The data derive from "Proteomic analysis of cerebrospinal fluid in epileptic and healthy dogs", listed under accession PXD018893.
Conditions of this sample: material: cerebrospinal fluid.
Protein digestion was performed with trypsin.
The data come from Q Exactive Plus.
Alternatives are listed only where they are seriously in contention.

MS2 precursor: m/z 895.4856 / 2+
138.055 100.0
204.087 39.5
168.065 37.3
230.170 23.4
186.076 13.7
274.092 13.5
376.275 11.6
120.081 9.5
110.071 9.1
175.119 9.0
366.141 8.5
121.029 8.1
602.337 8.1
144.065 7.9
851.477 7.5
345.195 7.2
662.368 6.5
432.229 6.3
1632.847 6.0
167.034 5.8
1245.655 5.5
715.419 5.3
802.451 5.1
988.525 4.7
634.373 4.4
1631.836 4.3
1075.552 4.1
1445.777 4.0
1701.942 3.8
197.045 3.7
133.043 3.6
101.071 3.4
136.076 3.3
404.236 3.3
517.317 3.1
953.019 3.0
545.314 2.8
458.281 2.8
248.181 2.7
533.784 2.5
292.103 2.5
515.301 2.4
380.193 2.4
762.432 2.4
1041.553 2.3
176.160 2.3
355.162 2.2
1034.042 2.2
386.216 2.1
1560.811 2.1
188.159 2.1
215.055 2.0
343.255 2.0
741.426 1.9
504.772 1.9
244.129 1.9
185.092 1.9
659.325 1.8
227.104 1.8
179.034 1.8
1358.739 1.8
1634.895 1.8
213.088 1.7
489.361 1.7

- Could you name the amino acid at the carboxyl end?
  Arginine (R)

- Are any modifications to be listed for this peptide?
  Yes. Reportable: a TMT 6/10/11-plex tag on the N-terminus.

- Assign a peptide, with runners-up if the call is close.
  [TMT6plex]-DSIGISPEQLAQFR [0.99]

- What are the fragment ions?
  230.170 -> tag ion | 120.081 -> imm(F) | 175.119 -> y1 | 602.337 -> b4 | 345.195 -> b1 | 432.229 -> b2 | 1245.655 -> y11 | 715.419 -> b5 | 802.451 -> b6 | 988.525 -> y8 | 634.373 -> y5 | 1075.552 -> y9 | 1445.777 -> y13 | 101.071 -> imm(Q) | 404.236 -> a2 | 517.317 -> a3 | 545.314 -> b3 | 762.432 -> y6 | 1358.739 -> y12

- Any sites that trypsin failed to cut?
  It has none.